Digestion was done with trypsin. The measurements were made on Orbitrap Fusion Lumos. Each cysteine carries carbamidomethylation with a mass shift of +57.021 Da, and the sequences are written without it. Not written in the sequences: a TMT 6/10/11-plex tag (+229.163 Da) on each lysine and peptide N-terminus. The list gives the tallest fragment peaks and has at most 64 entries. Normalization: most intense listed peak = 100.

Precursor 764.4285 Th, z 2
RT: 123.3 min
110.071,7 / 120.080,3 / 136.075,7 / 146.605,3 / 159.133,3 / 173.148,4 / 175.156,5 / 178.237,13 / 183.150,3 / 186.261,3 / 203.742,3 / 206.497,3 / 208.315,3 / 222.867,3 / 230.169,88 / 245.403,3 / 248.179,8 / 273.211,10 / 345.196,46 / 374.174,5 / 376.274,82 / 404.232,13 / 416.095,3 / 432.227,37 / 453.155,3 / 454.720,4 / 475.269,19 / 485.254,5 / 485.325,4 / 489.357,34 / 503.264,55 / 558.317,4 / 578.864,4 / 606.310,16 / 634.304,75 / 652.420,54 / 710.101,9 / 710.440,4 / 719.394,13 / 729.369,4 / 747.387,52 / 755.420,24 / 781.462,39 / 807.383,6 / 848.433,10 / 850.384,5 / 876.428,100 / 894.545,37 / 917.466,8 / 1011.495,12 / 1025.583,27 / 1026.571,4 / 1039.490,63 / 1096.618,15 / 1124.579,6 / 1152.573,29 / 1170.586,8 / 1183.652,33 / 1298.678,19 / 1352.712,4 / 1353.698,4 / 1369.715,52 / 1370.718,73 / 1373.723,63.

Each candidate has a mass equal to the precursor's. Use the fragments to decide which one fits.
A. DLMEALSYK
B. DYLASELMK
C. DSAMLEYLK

DSAMLEYLK, candidate C.

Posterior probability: 0.99
Ions assigned: 376.27 y1; 489.36 y2; 652.42 y3; 781.46 y4; 894.55 y5; 1025.58 y6; 1096.62 y7; 1183.65 y8; 345.20 b1; 432.23 b2; 503.26 b3; 634.30 b4; 747.39 b5; 876.43 b6; 1039.49 b7; 1152.57 b8; 485.25 b3-H2O; 404.23 a2; 475.27 a3; 606.31 a4; 719.39 a5; 848.43 a6; 1011.50 a7; 1124.58 a8; 755.42 p-H2O^2+; 374.17 MLE internal; 136.08 imm(Y); 230.17 whole tag